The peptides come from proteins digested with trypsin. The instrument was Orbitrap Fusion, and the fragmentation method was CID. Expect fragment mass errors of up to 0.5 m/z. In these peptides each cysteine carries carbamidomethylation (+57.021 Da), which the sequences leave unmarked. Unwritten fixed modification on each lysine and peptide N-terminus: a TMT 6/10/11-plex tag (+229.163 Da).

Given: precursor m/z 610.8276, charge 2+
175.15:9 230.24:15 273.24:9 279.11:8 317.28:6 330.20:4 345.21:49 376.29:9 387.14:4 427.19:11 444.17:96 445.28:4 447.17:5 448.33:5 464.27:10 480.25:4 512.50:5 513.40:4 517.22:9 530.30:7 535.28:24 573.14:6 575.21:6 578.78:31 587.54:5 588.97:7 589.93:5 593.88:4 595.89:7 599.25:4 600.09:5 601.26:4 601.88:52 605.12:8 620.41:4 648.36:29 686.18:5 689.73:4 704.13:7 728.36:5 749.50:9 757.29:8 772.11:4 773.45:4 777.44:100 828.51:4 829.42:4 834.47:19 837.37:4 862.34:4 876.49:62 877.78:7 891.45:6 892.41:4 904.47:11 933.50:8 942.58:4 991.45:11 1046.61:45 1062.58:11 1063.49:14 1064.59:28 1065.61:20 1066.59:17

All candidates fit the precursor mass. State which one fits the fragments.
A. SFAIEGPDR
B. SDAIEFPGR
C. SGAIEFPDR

Candidate A, SFAIEGPDR.

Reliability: high, 99%
Matched peaks: y1 at 175.15 | y3 at 387.14 | y4 at 444.17 | y7 at 757.29 | y8 at 904.47 | b1 at 317.28 | b2 at 464.27 | b3 at 535.28 | b4 at 648.36 | b5 at 777.44 | b6 at 834.47 | b8 at 1046.61 | y4-NH3 at 427.19 | b3-H2O at 517.22 | a4 at 620.41 | a5 at 749.50 | precursor-H2O++ at 601.88 | y4 13C at 445.28